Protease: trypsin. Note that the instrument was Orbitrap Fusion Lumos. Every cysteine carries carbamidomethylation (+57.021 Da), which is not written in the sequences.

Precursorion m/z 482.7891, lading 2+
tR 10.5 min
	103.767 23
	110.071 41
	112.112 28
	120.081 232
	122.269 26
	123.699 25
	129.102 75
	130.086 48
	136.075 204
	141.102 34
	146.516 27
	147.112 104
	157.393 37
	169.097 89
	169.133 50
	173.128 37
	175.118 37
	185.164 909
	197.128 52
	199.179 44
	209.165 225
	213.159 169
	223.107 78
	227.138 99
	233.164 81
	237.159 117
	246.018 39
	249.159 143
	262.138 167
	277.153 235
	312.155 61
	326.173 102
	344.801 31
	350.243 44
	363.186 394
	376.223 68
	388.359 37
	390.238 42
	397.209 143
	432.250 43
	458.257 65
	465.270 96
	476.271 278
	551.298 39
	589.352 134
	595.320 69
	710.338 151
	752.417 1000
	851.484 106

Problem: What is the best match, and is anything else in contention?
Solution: LVYLLTDK [confident]

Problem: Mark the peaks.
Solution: y1-H2O (129.10), y1-NH3 (130.09), immonium Y (136.08), y1 (147.11), a2 (185.16), b2 (213.16), YL-CO internal (249.16), y2 (262.14), YL internal (277.15), y3 (363.19), b3 (376.22), YLL internal (390.24), y4-H2O (458.26), y4 (476.27), y5 (589.35), y6 (752.42), y7 (851.48)

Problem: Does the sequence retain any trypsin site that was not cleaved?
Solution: No missed cleavages.

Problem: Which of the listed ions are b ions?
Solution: b2 and b3.